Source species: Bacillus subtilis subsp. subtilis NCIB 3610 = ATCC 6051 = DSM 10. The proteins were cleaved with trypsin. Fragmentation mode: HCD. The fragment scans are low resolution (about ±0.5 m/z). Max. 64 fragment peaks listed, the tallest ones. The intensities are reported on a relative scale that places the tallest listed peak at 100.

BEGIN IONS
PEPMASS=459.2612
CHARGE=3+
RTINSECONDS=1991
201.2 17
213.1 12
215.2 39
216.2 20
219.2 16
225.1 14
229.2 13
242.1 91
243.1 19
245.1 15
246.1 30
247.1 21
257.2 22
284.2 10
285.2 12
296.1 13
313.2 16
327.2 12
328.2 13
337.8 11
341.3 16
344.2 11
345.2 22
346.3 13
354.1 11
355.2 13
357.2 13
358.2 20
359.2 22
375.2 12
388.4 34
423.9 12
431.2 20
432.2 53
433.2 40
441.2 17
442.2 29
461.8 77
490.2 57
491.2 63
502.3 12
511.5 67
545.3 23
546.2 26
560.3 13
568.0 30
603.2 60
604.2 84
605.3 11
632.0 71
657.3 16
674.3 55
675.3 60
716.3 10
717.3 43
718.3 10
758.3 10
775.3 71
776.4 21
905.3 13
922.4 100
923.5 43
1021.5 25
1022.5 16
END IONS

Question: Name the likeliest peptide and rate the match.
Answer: LGALVFTNEQKR
Reliability: 99%

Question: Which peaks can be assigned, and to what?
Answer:
242.1,b3+
327.2,a4+
337.8,y5++
355.2,b4+
388.4,y6++
431.2,y3+
461.8,y7++
511.5,y8++
560.3,y4+
568.0,y9++
603.2,y10++
632.0,y11++
657.3,y5-NH3+
674.3,y5+
758.3,y6-NH3+
775.3,y6+
776.4,y6+ 13C
922.4,y7+
923.5,y7+ 13C
1021.5,y8+
1022.5,y8+ 13C

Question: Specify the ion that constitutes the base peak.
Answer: Ion: y7+. m/z: 922.4. Corresponds to the last 7 residues (FTNEQKR), charge 1+.